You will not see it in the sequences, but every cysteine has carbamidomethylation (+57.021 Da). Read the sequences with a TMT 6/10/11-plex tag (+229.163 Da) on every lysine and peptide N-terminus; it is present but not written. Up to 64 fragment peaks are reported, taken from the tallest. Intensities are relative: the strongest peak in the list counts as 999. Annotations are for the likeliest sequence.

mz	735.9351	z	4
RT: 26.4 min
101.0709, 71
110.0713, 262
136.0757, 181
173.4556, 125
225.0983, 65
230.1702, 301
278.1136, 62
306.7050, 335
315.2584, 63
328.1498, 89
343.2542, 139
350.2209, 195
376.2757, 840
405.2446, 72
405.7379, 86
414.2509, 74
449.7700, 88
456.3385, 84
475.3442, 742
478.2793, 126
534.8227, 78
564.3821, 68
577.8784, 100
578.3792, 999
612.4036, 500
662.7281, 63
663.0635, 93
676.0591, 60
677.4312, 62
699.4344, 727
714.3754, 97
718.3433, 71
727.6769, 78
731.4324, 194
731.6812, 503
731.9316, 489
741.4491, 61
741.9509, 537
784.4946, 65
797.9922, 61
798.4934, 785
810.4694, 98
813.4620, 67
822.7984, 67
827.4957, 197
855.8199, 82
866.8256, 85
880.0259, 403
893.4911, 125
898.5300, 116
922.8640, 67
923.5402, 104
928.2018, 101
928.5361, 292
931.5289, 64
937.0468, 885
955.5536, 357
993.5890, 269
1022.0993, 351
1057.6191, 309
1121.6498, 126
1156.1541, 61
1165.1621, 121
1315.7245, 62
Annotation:
376.2757 → y1+
475.3442 → y2+
612.4036 → y3+
306.7050 → y3++
350.2209 → y4++
827.4957 → y5+
414.2509 → y5++
898.5300 → y6+
449.7700 → y6++
955.5536 → y7+
478.2793 → y7++
534.8227 → y8++
893.4911 → y14++
866.8256 → y19+++
343.2542 → b1+
456.3385 → b2+
798.4934 → b5+
578.3792 → b6++
677.4312 → b8++
741.9509 → b9++
880.0259 → b11++
937.0468 → b12++
993.5890 → b13++
1022.0993 → b14++
1057.6191 → b15++
1121.6498 → b16++
1165.1621 → b17++
822.7984 → b18+++
855.8199 → b19+++
810.4694 → y5-NH3+
405.2446 → y5-H2O++
405.7379 → y5-NH3++
928.5361 → b12-NH3++
1156.1541 → b17-H2O++
315.2584 → a1+
731.4324 → prec-H2O++++
731.6812 → prec-NH3++++
225.0983 → internal SH
278.1136 → internal YN
328.1498 → internal PTE
718.3433 → internal PTEIYN
101.0709 → Imm-Q
110.0713 → Imm-H
136.0757 → Imm-Y
230.1702 → intact tag
731.9316 → prec-NH3++++ isotope
Match: IINEVKPTEIYNLGAQSHVK, probability 0.99
Modified residues: only the fixed ones
Monoisotopic mass: 2939.7053 Da
Precursor error: +2.0 ppm
Share of listed intensity explained: 85%
Bonds covered: 15 of 19
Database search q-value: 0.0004
Stretches of unproven order: N3-V5, P7-T8, I10-Y11

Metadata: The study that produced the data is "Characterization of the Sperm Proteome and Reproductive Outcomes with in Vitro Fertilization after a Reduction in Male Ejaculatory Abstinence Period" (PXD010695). Source species: Homo sapiens. Digestion was done with trypsin. Instrument: Orbitrap Fusion; fragmentation: HCD.